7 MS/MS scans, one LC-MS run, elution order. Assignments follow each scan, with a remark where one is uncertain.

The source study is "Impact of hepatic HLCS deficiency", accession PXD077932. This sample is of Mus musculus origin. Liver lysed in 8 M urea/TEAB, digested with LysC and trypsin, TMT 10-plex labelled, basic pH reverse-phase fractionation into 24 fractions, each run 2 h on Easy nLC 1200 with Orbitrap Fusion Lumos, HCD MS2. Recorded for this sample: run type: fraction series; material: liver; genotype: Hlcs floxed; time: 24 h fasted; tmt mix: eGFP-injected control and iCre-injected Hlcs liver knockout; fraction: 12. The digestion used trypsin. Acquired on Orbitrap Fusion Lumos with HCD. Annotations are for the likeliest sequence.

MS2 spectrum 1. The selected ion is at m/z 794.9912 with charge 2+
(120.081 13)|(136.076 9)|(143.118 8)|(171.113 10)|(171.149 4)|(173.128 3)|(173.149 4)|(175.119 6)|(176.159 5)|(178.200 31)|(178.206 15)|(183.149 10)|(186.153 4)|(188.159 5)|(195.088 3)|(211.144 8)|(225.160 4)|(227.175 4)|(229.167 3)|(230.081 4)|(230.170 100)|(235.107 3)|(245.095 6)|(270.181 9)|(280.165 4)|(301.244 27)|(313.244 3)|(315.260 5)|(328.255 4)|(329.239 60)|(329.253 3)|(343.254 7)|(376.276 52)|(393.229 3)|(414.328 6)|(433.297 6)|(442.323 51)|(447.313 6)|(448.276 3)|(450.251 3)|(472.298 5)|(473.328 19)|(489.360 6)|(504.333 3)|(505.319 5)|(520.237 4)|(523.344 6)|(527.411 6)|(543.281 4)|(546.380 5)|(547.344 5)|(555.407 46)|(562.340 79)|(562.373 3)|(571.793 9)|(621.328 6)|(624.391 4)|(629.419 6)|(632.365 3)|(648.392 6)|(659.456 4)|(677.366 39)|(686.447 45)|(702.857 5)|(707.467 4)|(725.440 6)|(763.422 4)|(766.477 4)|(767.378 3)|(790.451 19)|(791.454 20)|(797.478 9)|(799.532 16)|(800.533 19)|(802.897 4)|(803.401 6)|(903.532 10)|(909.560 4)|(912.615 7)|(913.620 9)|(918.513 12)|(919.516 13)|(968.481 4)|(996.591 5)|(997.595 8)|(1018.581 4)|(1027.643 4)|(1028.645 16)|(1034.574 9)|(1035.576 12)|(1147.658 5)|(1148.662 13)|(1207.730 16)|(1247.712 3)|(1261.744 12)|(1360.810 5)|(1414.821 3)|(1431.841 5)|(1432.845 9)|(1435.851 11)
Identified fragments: y(1) +K[TMT6plex] (376.276), y(2) +E (505.319), y(3) +G (562.340), y(4) +N[Deamidated] (677.366), y(5) +L (790.451), y(6) +I (903.532), y(7) +M (1034.574), y(8) +I (1147.658), b(1) +[TMT6plex]-V (329.239), b(2) +I (442.323), b(3) +I (555.407), b(4) +M (686.447), b(5) +I (799.532), b(6) +L (912.615), b(7) +N[Deamidated] (1027.643), a(1) (301.244), a(2) (414.328), a(3) (527.411), internal II (227.175), intact tag (230.170)
Candidates:
1. [TMT6plex]-VIIMILN[Deamidated]GEK[TMT6plex], 99%
Monoisotopic mass: 1587.9675 Da | Intensity explained: 52% | Taxon: Mus musculus | Observed mass: 1587.968 Da

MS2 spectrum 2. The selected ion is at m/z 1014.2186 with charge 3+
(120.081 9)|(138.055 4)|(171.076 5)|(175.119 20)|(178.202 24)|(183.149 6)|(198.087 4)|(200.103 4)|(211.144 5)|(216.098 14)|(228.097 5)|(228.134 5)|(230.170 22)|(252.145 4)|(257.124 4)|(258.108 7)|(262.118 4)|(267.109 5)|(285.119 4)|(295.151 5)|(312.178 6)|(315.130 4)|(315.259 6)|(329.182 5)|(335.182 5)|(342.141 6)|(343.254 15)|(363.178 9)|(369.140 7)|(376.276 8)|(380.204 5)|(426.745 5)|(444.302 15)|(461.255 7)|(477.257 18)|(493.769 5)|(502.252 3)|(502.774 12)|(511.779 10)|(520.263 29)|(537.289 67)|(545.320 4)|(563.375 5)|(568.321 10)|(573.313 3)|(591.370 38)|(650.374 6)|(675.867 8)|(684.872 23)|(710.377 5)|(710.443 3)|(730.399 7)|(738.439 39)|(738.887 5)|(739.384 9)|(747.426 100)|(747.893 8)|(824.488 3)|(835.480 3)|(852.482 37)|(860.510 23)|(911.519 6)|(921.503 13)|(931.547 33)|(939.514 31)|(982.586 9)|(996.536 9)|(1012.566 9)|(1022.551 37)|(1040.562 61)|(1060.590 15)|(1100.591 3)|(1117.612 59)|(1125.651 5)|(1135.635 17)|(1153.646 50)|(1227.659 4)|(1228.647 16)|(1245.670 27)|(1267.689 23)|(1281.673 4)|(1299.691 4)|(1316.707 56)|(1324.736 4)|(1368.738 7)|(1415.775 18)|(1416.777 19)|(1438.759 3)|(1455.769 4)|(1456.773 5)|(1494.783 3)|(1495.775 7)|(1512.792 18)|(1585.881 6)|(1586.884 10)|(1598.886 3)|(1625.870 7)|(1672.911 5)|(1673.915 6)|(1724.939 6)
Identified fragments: y(1) +R (175.119), y(2) +H (312.178), y(5) +PGA (537.289), y(6) +I (650.374), y(7) +P (747.426), y(8) +L (860.510), y(9) +A (931.547), y(10) +E (1060.590), y(11) +G (1117.612), y(12) +Q (1245.670), y(13) +A (1316.707), y(14) +V (1415.775), y(16) +GL (1585.881), y(17) +S (1672.911), b(1) +[TMT6plex]-L (343.254), b(2) +T (444.302), b(3) +F (591.370), b(4) +F (738.439), b(5) +N (852.482), b(6) +S (939.514), b(7) +T (1040.562), b(8) +L (1153.646), b(9) +N (1267.689), b(10) +T (1368.738), b(11) +S (1455.769), b(12) +G (1512.792), b(13) +L (1625.870), b(14) +V (1724.939), y(2)-17 (295.151), y(5)-17 (520.263), y(7)-17 (730.399), y(11)-17 (1100.591), y(12)-18 (1227.659), y(12)-17 (1228.647), y(13)-17 (1299.691), b(6)-18 (921.503), b(7)-18 (1022.551), b(8)-18 (1135.635), b(12)-18 (1494.783), b(12)-17 (1495.775), a(1) (315.259), a(3) (563.375), a(4) (710.443), a(5) (824.488), a(6) (911.519), a(7) (1012.566), a(8) (1125.651), internal LP-28 (183.149), internal NT-18 (198.087), internal AQ (200.103), internal LP (211.144), internal NT (216.098), internal LN (228.134), internal AQG (257.124), internal GEA (258.108), internal FN (262.118), internal QGE (315.130), internal TLN (329.182), internal PGAH (363.178), internal PIPGAH (573.313), immonium F (120.081), intact tag (230.170), y(14) M+1 (1416.777), b(11) M+1 (1456.773), y(16) M+1 (1586.884), y(17) M+1 (1673.915)
Candidates:
1. [TMT6plex]-LTFFNSTLNTSGLVAQGEALPIPGAHR, 99%
Monoisotopic mass: 3039.6345 Da | Intensity explained: 82% | Taxon: Mus musculus | Observed mass: 3039.634 Da

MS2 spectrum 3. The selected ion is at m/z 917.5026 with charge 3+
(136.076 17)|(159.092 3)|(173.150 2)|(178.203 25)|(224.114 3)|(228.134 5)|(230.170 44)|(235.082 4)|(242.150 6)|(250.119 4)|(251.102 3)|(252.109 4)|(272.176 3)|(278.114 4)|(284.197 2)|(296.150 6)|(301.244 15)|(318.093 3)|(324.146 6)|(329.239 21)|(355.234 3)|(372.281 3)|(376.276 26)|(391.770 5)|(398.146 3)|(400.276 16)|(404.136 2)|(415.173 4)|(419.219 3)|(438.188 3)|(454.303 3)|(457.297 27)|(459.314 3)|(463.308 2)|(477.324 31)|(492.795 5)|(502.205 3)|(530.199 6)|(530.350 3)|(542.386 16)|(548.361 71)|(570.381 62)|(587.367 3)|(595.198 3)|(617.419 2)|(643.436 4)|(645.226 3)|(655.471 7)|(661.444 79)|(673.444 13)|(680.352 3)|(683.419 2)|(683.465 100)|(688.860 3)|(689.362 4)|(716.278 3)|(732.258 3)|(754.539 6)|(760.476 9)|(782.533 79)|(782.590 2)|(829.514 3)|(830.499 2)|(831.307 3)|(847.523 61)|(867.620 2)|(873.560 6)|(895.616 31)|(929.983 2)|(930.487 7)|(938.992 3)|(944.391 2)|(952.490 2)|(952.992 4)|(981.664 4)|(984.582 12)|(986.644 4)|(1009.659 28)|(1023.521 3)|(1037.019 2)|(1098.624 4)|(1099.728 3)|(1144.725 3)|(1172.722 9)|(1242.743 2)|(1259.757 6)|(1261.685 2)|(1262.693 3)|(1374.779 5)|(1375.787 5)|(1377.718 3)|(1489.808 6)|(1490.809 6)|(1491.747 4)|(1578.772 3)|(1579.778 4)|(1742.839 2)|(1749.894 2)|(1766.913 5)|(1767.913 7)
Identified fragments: y(1) +K[TMT6plex] (376.276), y(2) +T (477.324), y(3) +A (548.361), y(4) +L (661.444), y(5) +W (847.523), y(6) +H (984.582), y(6)^2 (492.795), y(7) +N (1098.624), y(8) +Y (1261.685), y(9)^2 +D (688.860), y(10) +N[Deamidated] (1491.747), y(11) +S (1578.772), b(1) +[TMT6plex]-V (329.239), b(2) +A (400.276), b(3) +G (457.297), b(4) +L (570.381), b(5) +L (683.465), b(6) +V (782.533), b(7) +L (895.616), b(8) +N (1009.659), b(9) +Y (1172.722), b(10) +S (1259.757), b(11) +N[Deamidated] (1374.779), b(12) +D (1489.808), b(14) +YN (1766.913), b(15)^2 +H (952.490), y(2)-18 (459.314), y(3)-18 (530.350), y(4)-18 (643.436), y(5)-18 (829.514), y(5)-17 (830.499), y(9)-17^2 (680.352), b(14)-17 (1749.894), b(16)-17^2 (1037.019), a(1) (301.244), a(2) (372.281), a(4) (542.386), a(5) (655.471), a(6) (754.539), a(7) (867.620), a(8) (981.664), a(9) (1144.725), internal NH-28 (224.114), internal LN (228.134), internal AGL (242.150), internal NY-28 (250.119), internal YS (251.102), internal NH (252.109), internal NY (278.114), internal GLL (284.197), internal HW-28 (296.150), internal SN[Deamidated]D (318.093), internal HW (324.146), internal AGLL (355.234), internal YNH (415.173), internal NHW (438.188), internal DYNH (530.199), immonium Y (136.076), immonium W (159.092), intact tag (230.170), y(9)^2 M+1 (689.362), b(15)^2 M+1 (952.992), y(8) M+1 (1262.693), b(11) M+1 (1375.787), b(12) M+1 (1490.809), y(11) M+1 (1579.778), b(14) M+1 (1767.913)
Candidates:
1. [TMT6plex]-VAGLLVLNYSN[Deamidated]DYNHWLATK[TMT6plex], 99%
Monoisotopic mass: 2749.4845 Da | Intensity explained: 87% | Taxon: Mus musculus | Observed mass: 2749.486 Da

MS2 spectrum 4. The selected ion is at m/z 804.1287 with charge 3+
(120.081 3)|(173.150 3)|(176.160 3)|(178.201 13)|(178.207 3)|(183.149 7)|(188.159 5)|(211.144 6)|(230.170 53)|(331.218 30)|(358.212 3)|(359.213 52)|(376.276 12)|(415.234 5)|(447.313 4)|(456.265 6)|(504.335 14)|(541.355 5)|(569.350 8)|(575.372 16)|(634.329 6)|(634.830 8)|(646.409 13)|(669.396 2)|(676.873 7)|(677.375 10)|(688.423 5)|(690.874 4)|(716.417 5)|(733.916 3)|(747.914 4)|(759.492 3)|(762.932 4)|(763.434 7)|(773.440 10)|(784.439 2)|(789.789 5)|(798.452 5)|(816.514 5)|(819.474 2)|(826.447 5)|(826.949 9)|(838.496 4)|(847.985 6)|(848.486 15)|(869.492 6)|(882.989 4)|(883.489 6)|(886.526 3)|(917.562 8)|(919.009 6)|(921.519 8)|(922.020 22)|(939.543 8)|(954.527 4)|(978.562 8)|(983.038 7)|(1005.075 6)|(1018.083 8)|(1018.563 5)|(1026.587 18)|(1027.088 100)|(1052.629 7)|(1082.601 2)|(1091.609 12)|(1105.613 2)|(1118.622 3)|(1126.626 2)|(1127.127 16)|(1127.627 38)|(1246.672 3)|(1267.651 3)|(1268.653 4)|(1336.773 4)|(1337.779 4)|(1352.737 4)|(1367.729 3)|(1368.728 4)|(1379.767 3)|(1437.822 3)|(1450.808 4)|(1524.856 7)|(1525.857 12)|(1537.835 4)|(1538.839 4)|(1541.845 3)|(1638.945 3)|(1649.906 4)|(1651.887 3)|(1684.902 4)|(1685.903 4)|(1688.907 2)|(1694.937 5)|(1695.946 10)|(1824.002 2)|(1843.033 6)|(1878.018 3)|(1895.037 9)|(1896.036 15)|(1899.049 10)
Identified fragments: none made
Candidates: no peptide assigned
Observed mass: 2409.364 Da

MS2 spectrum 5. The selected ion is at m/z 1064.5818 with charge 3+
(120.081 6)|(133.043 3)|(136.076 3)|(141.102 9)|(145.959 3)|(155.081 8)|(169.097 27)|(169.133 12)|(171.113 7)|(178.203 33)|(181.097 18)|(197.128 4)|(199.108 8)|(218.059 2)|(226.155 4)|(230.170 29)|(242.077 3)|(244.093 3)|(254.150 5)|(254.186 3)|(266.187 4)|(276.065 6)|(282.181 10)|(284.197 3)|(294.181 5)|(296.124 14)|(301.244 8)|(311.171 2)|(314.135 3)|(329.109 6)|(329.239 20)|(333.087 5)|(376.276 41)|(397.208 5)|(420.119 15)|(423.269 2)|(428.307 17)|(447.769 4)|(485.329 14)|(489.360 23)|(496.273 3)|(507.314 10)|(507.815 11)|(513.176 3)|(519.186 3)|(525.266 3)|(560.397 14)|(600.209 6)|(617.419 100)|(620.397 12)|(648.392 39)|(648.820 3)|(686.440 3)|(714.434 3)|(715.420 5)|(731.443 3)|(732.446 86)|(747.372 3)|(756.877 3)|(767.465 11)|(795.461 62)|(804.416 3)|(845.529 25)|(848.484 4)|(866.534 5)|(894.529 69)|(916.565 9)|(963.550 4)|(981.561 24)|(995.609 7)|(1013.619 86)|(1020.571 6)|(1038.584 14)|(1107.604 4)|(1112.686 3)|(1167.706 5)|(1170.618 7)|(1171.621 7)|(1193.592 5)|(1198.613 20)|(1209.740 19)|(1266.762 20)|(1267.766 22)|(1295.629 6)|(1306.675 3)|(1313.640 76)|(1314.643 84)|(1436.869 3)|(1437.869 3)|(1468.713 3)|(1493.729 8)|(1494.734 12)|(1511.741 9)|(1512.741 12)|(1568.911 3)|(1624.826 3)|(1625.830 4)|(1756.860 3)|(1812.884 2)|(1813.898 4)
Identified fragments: y(1) +K[TMT6plex] (376.276), y(2) +L (489.360), y(3) +A (560.397), y(4) +G (617.419), y(5) +N[Deamidated] (732.446), y(6) +I (845.529), y(6)^2 (423.269), y(7) +A (916.565), y(8) +P (1013.619), y(8)^2 (507.314), y(9) +V (1112.686), y(10) +P (1209.740), y(11) +G (1266.762), y(13) +GI (1436.869), b(1) +[TMT6plex]-V (329.239), b(2) +V (428.307), b(3) +G (485.329), b(4) +Y (648.392), b(5) +F (795.461), b(6) +V (894.529), b(7) +S (981.561), b(8) +G (1038.584), b(9) +C[Carbamidomethyl] (1198.613), b(10) +D (1313.640), b(12) +PT (1511.741), b(13) +I (1624.826), b(15) +MG (1812.884), y(5)-17 (715.420), b(7)-18 (963.550), b(8)-18 (1020.571), b(10)-18 (1295.629), b(12)-18 (1493.729), a(1) (301.244), a(4) (620.397), a(5) (767.465), a(6) (866.534), a(9) (1170.618), internal PA-28 (141.102), internal GP (155.081), internal PA (169.097), internal PV-28 (169.133), internal GI (171.113), internal PT-18 (181.097), internal PV (197.128), internal PT (199.108), internal GC[Carbamidomethyl] (218.059), internal N[Deamidated]GA (244.093), internal GPV (254.150), internal C[Carbamidomethyl]D (276.065), internal PAI (282.181), internal PVP (294.181), internal DPT-18 (296.124), internal DPT (314.135), internal GC[Carbamidomethyl]D (333.087), internal PAIN[Deamidated] (397.208), internal SGC[Carbamidomethyl]D (420.119), internal PAIN[Deamidated]GA (525.266), immonium F (120.081), immonium C(cam) (133.043), immonium Y (136.076), intact tag (230.170), y(8)^2 M+1 (507.815), a(9) M+1 (1171.621), y(11) M+1 (1267.766), b(10) M+1 (1314.643), y(13) M+1 (1437.869), b(12)-18 M+1 (1494.734), b(12) M+1 (1512.741), b(13) M+1 (1625.830), b(15) M+1 (1813.898)
Candidates:
1. [TMT6plex]-VVGYFVSGC[Carbamidomethyl]DPTIMGIGPVPAIN[Deamidated]GALK[TMT6plex], 99%
Monoisotopic mass: 3190.7176 Da | Intensity explained: 90% | Taxon: Mus musculus | Observed mass: 3190.724 Da

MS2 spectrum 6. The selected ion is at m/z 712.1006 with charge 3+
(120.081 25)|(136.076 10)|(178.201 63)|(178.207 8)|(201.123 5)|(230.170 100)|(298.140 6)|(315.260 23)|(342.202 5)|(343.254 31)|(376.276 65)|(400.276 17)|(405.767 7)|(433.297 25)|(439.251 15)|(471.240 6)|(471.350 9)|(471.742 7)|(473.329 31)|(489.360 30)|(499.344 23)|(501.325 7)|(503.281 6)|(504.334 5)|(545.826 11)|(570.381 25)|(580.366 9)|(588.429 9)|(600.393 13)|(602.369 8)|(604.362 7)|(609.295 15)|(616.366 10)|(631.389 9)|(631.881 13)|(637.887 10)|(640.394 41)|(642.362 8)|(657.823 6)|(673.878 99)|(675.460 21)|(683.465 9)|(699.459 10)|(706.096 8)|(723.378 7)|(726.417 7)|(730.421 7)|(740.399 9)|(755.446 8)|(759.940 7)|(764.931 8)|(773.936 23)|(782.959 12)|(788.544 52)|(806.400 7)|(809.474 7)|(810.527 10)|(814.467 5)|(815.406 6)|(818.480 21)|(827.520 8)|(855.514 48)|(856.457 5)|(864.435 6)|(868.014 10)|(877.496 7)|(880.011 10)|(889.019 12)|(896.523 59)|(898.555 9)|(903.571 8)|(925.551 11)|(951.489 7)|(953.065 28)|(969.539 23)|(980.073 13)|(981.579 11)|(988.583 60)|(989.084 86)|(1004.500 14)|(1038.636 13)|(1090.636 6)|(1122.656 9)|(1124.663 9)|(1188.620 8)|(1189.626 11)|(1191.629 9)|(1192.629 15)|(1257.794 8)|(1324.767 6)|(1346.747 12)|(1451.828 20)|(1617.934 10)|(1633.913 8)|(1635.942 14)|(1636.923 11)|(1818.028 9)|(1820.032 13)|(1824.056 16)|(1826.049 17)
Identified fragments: none made
Candidates: none found
Observed mass: 2133.280 Da

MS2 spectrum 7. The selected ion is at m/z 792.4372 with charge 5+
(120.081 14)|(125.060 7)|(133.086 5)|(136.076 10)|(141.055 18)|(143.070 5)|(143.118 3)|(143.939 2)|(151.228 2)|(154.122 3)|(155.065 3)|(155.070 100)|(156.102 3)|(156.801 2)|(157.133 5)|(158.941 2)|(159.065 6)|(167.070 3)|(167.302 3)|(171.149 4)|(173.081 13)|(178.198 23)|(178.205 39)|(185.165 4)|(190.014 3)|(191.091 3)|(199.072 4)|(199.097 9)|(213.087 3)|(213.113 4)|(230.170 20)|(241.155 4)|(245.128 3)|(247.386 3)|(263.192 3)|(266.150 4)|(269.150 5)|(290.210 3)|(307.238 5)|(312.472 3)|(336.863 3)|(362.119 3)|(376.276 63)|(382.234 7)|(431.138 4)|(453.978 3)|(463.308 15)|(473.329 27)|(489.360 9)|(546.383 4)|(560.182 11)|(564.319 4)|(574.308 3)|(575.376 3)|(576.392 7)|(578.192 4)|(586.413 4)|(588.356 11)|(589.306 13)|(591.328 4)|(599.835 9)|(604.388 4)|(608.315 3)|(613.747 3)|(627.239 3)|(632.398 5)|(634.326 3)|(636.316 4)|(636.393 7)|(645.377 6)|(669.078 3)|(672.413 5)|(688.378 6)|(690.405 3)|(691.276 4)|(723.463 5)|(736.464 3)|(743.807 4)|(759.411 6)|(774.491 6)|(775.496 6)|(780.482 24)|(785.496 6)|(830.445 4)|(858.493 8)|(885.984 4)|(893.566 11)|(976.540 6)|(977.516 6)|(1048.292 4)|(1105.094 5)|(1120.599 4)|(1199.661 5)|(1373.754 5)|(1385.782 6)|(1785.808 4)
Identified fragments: y(6) (589.306), y(7) +V (688.378), y(8) +A (759.411), y(9) +A (830.445), y(10) +F (977.516), y(14) (1373.754), b(4) (672.413), b(5) +L (785.496), immonium F (120.081), intact tag (230.170)
Candidates:
1. [TMT6plex]-SLLELGGNNAIIAFEDADLSLVVPSVLFAAVGTAGQR picked at isotope +1, 60%
Observed mass: 3957.150 Da (M+1 peak)